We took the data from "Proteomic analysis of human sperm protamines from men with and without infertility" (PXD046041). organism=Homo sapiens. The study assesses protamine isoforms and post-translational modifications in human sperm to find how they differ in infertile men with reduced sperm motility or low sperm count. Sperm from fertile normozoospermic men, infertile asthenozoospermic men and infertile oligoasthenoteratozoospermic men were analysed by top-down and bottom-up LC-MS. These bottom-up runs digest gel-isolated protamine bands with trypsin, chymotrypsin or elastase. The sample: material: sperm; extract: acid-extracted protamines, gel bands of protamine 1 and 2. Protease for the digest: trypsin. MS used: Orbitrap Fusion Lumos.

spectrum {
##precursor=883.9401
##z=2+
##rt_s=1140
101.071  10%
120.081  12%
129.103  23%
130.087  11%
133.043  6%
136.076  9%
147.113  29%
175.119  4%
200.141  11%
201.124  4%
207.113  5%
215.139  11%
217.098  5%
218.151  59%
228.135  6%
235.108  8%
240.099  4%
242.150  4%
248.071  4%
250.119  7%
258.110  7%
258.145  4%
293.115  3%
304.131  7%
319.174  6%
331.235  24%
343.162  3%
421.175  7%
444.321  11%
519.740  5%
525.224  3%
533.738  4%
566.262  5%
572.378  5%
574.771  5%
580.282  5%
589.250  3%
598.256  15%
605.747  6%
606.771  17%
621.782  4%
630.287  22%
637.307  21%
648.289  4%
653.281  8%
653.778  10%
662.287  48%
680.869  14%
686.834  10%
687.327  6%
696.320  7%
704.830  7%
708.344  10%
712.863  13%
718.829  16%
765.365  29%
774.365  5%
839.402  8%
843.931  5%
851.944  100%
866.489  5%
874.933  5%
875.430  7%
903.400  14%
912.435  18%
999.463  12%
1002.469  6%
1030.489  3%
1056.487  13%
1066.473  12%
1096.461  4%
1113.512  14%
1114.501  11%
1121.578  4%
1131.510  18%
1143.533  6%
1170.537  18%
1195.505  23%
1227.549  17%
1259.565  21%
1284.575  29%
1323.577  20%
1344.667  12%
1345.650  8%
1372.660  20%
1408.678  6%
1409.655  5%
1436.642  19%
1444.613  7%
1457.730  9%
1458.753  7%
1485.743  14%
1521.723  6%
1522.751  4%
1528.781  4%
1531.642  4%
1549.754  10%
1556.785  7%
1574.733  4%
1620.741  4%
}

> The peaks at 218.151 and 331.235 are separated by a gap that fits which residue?
For a gap of 113.084, the match is leucine or isoleucine (L/I), with residue mass 113.084.

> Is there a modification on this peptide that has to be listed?
Yes - oxidation on M4.

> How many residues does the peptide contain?
The peptide has 14 residues.

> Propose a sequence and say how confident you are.
LNDM[+15.9949]RQEYEQLIAK 0.99

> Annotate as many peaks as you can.
101.07 -> immonium Q, 129.10 -> y(1)-H2O, 130.09 -> y(1)-NH3, 136.08 -> immonium Y, 147.11 -> y(1), 200.14 -> a(2), 201.12 -> y(2)-NH3, 218.15 -> y(2), 228.14 -> b(2), 331.24 -> y(3), 343.16 -> b(3), 421.18 -> int QEY, 444.32 -> y(4), 525.22 -> b(8)-NH3 2+, 533.74 -> b(8) 2+, 572.38 -> y(5), 589.25 -> b(9)-H2O 2+, 598.26 -> b(9) 2+, 653.28 -> b(10)-H2O 2+, 653.78 -> b(10)-NH3 2+, 662.29 -> b(10) 2+, 680.87 -> y(11)-CH4SO 2+, 712.86 -> y(11) 2+, 718.83 -> b(11) 2+, 774.37 -> b(6), 839.40 -> b(7)-CH4SO, 851.94 -> precursor-CH4SO 2+, 874.93 -> precursor-H2O 2+, 875.43 -> precursor-NH3 2+, 903.40 -> b(7), 1002.47 -> b(8)-CH4SO, 1066.47 -> b(8), 1121.58 -> y(9), 1131.51 -> b(9)-CH4SO, 1195.51 -> b(9), 1259.57 -> b(10)-CH4SO, 1323.58 -> b(10), 1372.66 -> b(11)-CH4SO, 1436.64 -> b(11), 1485.74 -> b(12)-CH4SO, 1521.72 -> y(12)-H2O, 1522.75 -> y(12)-NH3, 1549.75 -> b(12)

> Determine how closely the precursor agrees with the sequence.
That is an error of -0.7 ppm, since the calculated m/z is 883.9407.